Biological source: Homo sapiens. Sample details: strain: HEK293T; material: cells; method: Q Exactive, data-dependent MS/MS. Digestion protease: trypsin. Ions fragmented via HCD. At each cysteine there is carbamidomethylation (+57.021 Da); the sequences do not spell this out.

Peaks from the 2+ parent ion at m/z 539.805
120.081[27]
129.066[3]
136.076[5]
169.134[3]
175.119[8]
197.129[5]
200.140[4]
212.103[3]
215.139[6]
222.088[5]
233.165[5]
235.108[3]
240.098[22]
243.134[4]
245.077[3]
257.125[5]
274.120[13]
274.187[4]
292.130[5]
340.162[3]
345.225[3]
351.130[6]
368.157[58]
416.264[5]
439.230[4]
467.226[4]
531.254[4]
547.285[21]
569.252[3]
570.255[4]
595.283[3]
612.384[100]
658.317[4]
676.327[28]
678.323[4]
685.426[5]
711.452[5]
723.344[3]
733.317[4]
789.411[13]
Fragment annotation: {"175.119": "y1 +R", "345.225": "y3 +GI", "416.264": "y4 +A", "612.384": "y6 +PV", "711.452": "y7 +V", "240.098": "b2 +(-17.03)-QQ", "368.157": "b3 +Q", "467.226": "b4 +V", "222.088": "b2-H2O", "351.130": "b3-NH3", "212.103": "a2", "340.162": "a3", "439.230": "a4", "129.066": "internal AG", "169.134": "internal VP-CO", "197.129": "internal VP", "257.125": "internal QQ"}
Best hit: (-17.03)-QQQVPVAGIR
Match probability: 0.99
Modified residues: cyclisation to pyroglutamate on the N-terminus
Chemical formula: C47H79N15O14
Intensity explained: 58%
Bonds covered: 6 of 9
Source protein: Mediator of RNA polymerase II transcription subunit 20 (MED20, Q9H944)
Position in protein: 203-212
Neutral mass: 1077.595 Da
Order not fixed by the main ion series: Q1-Q2, P5-V6, G8-I9